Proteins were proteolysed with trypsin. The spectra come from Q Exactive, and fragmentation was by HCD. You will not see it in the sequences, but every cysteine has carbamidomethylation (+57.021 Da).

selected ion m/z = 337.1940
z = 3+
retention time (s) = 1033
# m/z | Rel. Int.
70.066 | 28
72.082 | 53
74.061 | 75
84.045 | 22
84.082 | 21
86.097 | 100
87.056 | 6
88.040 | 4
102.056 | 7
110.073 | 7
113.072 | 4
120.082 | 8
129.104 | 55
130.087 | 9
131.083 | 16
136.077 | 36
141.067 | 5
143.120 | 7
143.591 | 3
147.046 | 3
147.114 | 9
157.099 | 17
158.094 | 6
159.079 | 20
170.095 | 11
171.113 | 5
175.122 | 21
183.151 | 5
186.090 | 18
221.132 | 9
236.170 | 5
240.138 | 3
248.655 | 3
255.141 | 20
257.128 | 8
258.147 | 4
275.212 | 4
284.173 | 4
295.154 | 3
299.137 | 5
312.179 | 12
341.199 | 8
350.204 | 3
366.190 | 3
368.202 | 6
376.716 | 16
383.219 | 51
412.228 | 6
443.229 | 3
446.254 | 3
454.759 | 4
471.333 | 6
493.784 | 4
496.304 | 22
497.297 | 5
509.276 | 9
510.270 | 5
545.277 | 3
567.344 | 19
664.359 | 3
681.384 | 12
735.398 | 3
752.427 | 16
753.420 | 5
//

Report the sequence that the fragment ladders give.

The precursor appears at m/z 337.1940 with charge 3+; its neutral mass is 1008.560 Da.

y ions in order from the C-terminus, measured from water plus a proton (19.018):
y1 175.122: +156.104 = R
y2 312.179: +137.057 = H
y3 383.219: +71.040 = A
y4 496.304: +113.085 = L/I
y5 567.344: +71.040 = A
y6 681.384: +114.040 = N
y7 752.427: +71.043 = A
Difference between MH+ and the last y ion: 257.14 = possibly E + K, or R + T (order not shown)

b series, read from the N-terminus, starting from a proton (1.007):
b2 159.079: +158.072 = possibly A + S, or G + T (order not shown)
b3 258.147: +99.068 = V
b5 443.229: +185.082 = possibly A + N, or G + Q (order not shown)

Partial sequence: {158.072}VANALAHR. Each L may be isoleucine.

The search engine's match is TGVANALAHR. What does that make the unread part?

TG accounts for the 158.072 gap (calc. 158.069).
Calculated mass 1008.546 Da; observed 1008.560 Da.

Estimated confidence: very high, 99%
Annotation: 175.122 = y1, 312.179 = y2, 383.219 = y3, 496.304 = y4, 248.655 = y4++, 567.344 = y5, 284.173 = y5++, 681.384 = y6, 341.199 = y6++, 752.427 = y7, 376.716 = y7++, 454.759 = y9++, 159.079 = b2, 258.147 = b3, 443.229 = b5, 158.094 = y1-NH3, 295.154 = y2-NH3, 366.190 = y3-NH3, 664.359 = y6-NH3, 735.398 = y7-NH3, 368.202 = y7-NH3++, 446.254 = y9-NH3++, 141.067 = b2-H2O, 240.138 = b3-H2O, 74.061 = a1, 131.083 = a2, 129.104 = int. GV-CO, 143.120 = int. VA-CO, 157.099 = int. GV, 171.113 = int. VA, 186.090 = int. AN, 257.128 = int. ANA, 72.082 = imm(V), 86.097 = imm(L/I), 87.056 = imm(N), 110.073 = imm(H)